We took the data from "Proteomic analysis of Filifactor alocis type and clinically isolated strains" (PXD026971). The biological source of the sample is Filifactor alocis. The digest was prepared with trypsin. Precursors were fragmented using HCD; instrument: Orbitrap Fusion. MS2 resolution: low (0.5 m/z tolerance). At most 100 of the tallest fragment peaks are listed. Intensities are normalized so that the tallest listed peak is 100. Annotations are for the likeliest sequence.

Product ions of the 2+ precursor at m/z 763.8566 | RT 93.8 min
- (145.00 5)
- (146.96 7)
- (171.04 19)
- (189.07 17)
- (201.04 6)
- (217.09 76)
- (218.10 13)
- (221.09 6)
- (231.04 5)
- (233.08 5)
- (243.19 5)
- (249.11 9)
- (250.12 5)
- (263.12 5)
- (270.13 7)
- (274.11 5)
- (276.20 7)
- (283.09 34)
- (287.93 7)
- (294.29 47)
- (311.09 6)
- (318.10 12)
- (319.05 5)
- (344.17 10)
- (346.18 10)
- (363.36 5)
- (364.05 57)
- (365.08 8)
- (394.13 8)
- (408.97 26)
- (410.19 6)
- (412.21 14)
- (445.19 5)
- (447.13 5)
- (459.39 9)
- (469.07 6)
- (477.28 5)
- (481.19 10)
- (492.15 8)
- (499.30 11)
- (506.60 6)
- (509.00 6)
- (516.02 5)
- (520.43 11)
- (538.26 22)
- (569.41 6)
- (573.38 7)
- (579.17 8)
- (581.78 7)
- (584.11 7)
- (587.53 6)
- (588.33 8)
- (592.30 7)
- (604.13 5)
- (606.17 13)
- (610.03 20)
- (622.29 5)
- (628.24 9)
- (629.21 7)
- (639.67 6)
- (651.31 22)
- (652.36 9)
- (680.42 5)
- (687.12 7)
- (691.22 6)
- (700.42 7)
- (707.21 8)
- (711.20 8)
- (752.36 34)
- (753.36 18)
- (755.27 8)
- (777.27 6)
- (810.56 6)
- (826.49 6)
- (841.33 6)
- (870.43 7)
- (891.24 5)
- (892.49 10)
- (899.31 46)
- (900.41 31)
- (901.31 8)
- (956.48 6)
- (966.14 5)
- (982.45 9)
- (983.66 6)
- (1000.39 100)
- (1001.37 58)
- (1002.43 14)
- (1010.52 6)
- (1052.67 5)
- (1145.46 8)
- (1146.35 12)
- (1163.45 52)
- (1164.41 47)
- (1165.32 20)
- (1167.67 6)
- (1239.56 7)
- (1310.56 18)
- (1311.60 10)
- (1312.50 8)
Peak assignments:
146.96 → y1 +K
294.29 → y2 +F
538.26 → y4 +ED
651.31 → y5 +L
752.36 → y6 +T
899.31 → y7 +F
1000.39 → y8 +T
1163.45 → y9 +Y
1310.56 → y10 +F
217.09 → b2 +TD
364.05 → b3 +F
628.24 → b5 +YT
276.20 → y2-H2O
982.45 → y8-H2O
1145.46 → y9-H2O
346.18 → b3-H2O
189.07 → a2
365.08 → b3 13C
652.36 → y5 13C
753.36 → y6 13C
900.41 → y7 13C
1001.37 → y8 13C
1164.41 → y9 13C
1311.60 → y10 13C
Sequence: TDFYTFTLEDFK
Confidence in the match: firm, 99%
Not ruled out: none
Mods: none
Elemental formula: C73H99N13O23
Theoretical neutral mass: 1525.6977 Da
From protein: Thymidylate synthase (thyA, D6GQY7)
Location: 250-261
Taxon: Filifactor alocis
Order not fixed by the main ion series: T1-D2, E9-D10